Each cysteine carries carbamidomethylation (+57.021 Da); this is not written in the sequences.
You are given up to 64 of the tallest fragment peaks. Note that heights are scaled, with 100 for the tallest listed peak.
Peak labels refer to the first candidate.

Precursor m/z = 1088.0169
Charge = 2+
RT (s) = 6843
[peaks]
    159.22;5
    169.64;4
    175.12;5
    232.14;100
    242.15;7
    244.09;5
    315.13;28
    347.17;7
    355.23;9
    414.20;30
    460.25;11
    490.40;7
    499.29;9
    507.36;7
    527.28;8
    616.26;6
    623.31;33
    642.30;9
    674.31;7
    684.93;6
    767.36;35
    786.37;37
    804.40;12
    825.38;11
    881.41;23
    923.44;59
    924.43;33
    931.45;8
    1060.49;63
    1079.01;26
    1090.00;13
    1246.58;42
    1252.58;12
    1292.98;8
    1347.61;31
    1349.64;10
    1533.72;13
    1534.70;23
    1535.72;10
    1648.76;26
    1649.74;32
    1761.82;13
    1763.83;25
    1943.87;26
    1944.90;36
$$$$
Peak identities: 232.14: y_2 | 1060.49: y_8 | 923.44: y_7 | 1246.58: y_9 | 786.37: y_6 | 767.36: y_12^2+ | 623.31: y_5 | 1347.61: y_10 | 414.20: b_5 | 315.13: b_4 | 1648.76: y_13 | 1943.87: b_17 | 1079.01: prec-H2O^2+ | 881.41: y_14^2+ | 1534.70: b_14-H2O | 1533.72: y_12 | 1761.82: y_14 | 1252.58: b_12 | 460.25: y_4 | 499.29: a_6 | 642.30: b_7 | 527.28: b_6 | 674.31: y_10^2+ | 347.17: y_3 | 244.09: int(GGE) | 175.12: y_1
Assignment: AGGEVIDSVTWHHYYLN[Deamidated]GR (confidence 99%)
Formula: C98H139N27O30 | Calculated mass: 2174.0181 Da | Mass error: +0.5 ppm | Intensity explained: 73% | From protein: Heparanase (HPSE, Q9Y251) | Protein positions: 285-303 | Organism: Homo sapiens | Order not fixed by the main ion series: A1-E4, S8-V9

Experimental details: Organism of origin: Homo sapiens. Experimental condition: material: peripheral blood mononuclear cell nuclear extract; treatment: none (nuclear proteome); extract: nuclear extract, FASP digest; method: label-free, SAX fractionation; fraction: SAX pH 4. Cleavage enzyme: trypsin. Fragmentation used: HCD.